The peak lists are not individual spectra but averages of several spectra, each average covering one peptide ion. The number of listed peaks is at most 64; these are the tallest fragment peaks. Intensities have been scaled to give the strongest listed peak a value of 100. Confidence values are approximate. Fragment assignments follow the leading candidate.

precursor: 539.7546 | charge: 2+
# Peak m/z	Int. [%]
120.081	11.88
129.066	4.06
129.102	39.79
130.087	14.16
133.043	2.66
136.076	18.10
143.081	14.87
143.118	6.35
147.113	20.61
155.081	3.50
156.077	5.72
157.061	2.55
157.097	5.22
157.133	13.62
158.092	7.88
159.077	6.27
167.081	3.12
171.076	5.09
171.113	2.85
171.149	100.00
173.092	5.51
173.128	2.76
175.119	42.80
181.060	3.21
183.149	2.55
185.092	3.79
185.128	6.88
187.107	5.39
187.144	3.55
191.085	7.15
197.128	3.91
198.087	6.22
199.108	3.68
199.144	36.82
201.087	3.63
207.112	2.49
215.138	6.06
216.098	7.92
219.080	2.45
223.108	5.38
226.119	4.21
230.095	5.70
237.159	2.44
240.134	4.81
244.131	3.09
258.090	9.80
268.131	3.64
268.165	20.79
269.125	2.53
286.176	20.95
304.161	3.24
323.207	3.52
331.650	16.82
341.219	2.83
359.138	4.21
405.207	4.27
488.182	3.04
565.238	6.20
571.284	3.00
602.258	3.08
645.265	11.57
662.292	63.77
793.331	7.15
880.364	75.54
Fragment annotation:
175.119: y1 +R
304.161: y2 +E
405.207: y3 +T
565.238: y4 +C(+57.02)
662.292: y5 +P
331.650: y5 2+
793.331: y6 +M
880.364: y7 +S
199.144: b2 +VV
286.176: b3 +S
158.092: y1-NH3
645.265: y5-NH3
268.165: b3-H2O
171.149: a2
187.107: int. VS
191.085: int. SM-CO
219.080: int. SM
230.095: int. PC(+57.02)-CO
258.090: int. PC(+57.02)
359.138: int. PC(+57.02)T
488.182: int. PC(+57.02)TE
133.043: imm. C(cam)
Best match: VVSMPC(+57.02)TER [99%]
Chemical formula: C43H75N13O15S2; Calculated monoisotopic mass: 1077.4947 Da; Share of listed intensity explained: 62%

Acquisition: The sample was taken from Escherichia coli. Peptides were fragmented with HCD.